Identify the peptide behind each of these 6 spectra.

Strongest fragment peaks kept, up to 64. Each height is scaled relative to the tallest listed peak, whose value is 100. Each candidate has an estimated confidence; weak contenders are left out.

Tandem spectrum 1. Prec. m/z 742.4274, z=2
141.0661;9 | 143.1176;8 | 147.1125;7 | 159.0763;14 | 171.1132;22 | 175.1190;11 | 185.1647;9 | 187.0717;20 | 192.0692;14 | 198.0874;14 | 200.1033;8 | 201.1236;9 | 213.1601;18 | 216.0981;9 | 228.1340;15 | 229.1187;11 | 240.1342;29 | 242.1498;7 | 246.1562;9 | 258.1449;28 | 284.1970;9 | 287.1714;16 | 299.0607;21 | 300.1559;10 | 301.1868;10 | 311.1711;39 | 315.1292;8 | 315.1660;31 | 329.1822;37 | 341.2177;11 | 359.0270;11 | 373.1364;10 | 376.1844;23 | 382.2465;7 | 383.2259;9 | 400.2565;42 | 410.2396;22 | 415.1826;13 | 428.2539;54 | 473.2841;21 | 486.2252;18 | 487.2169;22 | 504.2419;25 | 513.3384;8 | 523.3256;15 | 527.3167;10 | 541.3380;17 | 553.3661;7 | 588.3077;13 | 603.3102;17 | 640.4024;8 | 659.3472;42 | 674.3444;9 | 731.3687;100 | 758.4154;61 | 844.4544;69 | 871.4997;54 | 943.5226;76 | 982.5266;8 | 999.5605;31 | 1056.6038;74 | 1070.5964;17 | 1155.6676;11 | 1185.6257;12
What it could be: {"LGSAVIVLGAVQNDK": "99%"}
Ions assigned: int. SA-H2O 141.0661, a2 143.1176, y1 147.1125, int. SA 159.0763, b2 171.1132, int. VI-CO 185.1647, int. GSA-H2O 198.0874, int. VI 213.1601, int. GSA 216.0981, int. VQ 228.1340, b3-H2O 240.1342, int. LGA 242.1498, b3 258.1449, int. AVI 284.1970, a4 301.1868, b4-H2O 311.1711, int. GSAV 315.1660, b4 329.1822, int. VLGA 341.2177, y3 376.1844, a5 400.2565, b5-H2O 410.2396, b5 428.2539, y4-H2O 486.2252, y4-NH3 487.2169, y4 504.2419, a6 513.3384, b6-H2O 523.3256, b6 541.3380, y5 603.3102, b7 640.4024, y6 674.3444, y7 731.3687, y8 844.4544, y9 943.5226, y10 1056.6038, y11 1155.6676

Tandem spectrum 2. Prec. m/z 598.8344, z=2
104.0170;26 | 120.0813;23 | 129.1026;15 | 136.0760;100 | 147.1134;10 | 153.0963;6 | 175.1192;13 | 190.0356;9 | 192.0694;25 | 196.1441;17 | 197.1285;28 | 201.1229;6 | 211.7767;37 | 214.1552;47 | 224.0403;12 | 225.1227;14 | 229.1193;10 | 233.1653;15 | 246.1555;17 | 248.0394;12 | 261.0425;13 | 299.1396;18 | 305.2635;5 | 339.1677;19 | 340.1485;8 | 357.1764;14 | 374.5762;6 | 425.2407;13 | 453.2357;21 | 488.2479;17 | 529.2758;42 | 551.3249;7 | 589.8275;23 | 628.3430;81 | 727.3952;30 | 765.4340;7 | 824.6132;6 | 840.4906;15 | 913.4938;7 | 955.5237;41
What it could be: {"QIDLVVGPEAR": "99%"}
Ions assigned: y1 175.1192, int. ID-CO 201.1229, a2 214.1552, b2-NH3 225.1227, int. ID 229.1193, y2 246.1555, b3-H2O 339.1677, b3-NH3 340.1485, b3 357.1764, b4-NH3 453.2357, y5 529.2758, b5-H2O 551.3249, precursor-H2O²⁺ 589.8275, y6 628.3430, y8 840.4906, y9 955.5237

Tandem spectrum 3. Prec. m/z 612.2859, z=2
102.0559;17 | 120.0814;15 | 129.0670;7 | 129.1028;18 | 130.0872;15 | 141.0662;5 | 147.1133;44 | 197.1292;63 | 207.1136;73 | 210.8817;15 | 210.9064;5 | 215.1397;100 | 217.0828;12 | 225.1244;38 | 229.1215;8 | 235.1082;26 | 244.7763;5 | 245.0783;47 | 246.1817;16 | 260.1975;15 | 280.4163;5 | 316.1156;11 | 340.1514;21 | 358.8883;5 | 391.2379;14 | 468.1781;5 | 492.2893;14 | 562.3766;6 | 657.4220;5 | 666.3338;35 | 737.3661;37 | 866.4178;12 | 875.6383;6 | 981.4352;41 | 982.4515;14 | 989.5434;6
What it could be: {"ELDEAC[+71.0371]TMLK": "90%"}
Ions assigned: a1 102.0559, y1-H2O 129.1028, y1-NH3 130.0872, y1 147.1133, a2 215.1397, int. DE-CO 217.0828, b2-H2O 225.1244, int. DE 245.0783, y2 260.1975, int. DEA 316.1156, b3-H2O 340.1514, y3 391.2379, y4 492.2893, y5 666.3338, y6 737.3661, y7 866.4178, y8 981.4352

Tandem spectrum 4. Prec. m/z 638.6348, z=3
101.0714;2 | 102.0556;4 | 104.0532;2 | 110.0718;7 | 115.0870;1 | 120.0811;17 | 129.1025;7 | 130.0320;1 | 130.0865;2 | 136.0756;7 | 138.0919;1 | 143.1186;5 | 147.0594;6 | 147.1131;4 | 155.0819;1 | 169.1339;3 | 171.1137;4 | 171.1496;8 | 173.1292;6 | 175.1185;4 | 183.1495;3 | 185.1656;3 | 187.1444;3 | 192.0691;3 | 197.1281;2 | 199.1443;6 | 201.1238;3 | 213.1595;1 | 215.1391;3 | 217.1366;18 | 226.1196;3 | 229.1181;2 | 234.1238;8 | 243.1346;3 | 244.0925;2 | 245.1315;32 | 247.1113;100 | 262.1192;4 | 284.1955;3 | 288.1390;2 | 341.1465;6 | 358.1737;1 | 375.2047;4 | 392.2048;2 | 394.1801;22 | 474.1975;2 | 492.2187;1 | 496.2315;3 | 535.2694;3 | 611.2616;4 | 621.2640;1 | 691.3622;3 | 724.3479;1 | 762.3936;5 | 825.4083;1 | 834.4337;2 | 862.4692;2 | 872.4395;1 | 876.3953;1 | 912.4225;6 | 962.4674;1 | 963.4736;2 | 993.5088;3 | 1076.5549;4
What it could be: {"NFLPGADC[+71.0371]LSTIDC[+71.0371]FR": "90%"}
Ions assigned: imm F 120.0811, y1 175.1185, a2 234.1238, b2 262.1192, b3-NH3 358.1737, b3 375.2047, y3 496.2315, y4 611.2616, y5 724.3479, y6 825.4083, y7 912.4225

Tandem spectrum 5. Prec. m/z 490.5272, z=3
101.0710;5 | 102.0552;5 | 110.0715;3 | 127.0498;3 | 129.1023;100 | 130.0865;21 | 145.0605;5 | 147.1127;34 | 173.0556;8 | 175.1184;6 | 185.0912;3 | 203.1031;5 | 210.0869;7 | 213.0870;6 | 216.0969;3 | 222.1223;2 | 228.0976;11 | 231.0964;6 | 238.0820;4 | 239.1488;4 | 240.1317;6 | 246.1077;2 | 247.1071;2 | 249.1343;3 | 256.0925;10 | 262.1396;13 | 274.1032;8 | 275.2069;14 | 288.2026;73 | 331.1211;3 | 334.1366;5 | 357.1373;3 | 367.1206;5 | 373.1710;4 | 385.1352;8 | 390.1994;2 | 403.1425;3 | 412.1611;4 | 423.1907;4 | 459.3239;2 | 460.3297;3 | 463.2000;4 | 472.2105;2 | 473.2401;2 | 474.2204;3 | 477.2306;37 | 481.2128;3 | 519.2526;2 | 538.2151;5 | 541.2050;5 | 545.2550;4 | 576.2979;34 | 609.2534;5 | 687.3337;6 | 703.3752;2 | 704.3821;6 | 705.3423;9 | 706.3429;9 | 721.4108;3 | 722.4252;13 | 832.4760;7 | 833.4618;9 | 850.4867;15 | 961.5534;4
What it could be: {"EYHEC[+71.0371]QADM[+15.9949]EK": "90%"}
Ions assigned: imm Q 101.0710, a1 102.0552, imm H 110.0715, y1-H2O 129.1023, y1-NH3 130.0865, y1 147.1127, b3-H2O 412.1611, y3 423.1907, y4-CH4SO 474.2204, y4 538.2151, b4-H2O 541.2050, y5-CH4SO 545.2550, y5 609.2534

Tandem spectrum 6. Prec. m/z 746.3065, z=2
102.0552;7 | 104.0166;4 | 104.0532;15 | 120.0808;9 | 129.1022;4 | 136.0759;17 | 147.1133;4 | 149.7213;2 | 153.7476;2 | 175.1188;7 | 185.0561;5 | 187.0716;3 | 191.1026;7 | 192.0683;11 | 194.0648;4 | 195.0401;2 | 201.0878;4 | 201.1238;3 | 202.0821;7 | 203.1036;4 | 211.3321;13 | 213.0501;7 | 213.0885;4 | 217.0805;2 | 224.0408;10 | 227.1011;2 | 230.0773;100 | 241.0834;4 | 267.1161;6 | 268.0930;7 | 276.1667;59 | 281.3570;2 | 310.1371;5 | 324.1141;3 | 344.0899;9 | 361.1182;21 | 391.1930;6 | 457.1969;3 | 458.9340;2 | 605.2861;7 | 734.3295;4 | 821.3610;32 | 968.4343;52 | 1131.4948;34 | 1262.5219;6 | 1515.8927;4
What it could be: {"DNMYFSEVDDTR": "99%"}
Ions assigned: imm E 102.0552, imm M 104.0532, imm F 120.0808, imm Y 136.0759, y1 175.1188, a2 202.0821, b2-NH3 213.0501, int. SE 217.0805, b2 230.0773, y2 276.1667, b3-NH3 344.0899, b3 361.1182, y3 391.1930, y5 605.2861, y6 734.3295, y7 821.3610, y8 968.4343, y9 1131.4948, y10 1262.5219

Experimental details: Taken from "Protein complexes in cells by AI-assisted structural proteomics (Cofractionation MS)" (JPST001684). The material is from Bacillus subtilis subsp. subtilis str. 168. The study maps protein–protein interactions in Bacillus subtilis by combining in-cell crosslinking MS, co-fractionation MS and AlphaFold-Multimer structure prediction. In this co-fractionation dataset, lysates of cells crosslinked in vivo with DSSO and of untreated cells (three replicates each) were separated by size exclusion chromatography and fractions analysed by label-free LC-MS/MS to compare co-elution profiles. Cleavage enzyme: trypsin. The mass spectrometer used for acquisition was Q Exactive.